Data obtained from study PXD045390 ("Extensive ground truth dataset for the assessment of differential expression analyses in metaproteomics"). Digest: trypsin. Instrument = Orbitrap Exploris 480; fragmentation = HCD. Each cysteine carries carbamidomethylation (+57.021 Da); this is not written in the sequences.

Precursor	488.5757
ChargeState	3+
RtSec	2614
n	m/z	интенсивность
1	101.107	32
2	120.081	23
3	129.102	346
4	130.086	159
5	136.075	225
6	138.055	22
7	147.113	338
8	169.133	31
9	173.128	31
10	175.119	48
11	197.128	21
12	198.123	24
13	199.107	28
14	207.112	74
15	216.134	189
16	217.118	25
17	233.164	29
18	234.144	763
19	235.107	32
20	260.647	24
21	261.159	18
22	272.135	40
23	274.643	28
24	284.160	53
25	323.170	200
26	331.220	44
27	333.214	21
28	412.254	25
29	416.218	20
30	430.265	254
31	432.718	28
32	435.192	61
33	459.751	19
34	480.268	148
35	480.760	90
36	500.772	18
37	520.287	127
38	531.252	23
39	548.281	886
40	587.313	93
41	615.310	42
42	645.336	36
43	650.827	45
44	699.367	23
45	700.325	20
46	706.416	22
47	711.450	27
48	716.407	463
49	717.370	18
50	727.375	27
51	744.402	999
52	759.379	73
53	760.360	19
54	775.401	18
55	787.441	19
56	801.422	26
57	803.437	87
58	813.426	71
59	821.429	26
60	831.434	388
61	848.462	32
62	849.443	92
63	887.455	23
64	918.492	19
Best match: YANDLKGDPSVER 90%
PTMs: none
Elemental formula: C62H98N18O23
Bonds covered: 7 of 12
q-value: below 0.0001
Stretches of unproven order: N3-D4, K6-D8, P9-S10, V11-E12
Peak assignments: 136.075 (imm. Y) | 587.313 (y5) | 207.112 (a2) | 175.119 (y1) | 650.827 (y12(2+)) | 615.310 (y11(2+)) | 101.107 (imm. K) | 235.107 (b2) | 887.455 (y8) | 531.252 (b10(2+)) | 500.772 (y9(2+))
Probable second peptide in the scan: RDYIPVSK (2+), giving 147.113 (y1) | 234.144 (y2) | 272.135 (b2) | 333.214 (y3) | 430.265 (y4) | 548.281 (b4) | 645.336 (b5) | 706.416 (y6) | 744.402 (b6) | 831.434 (b7)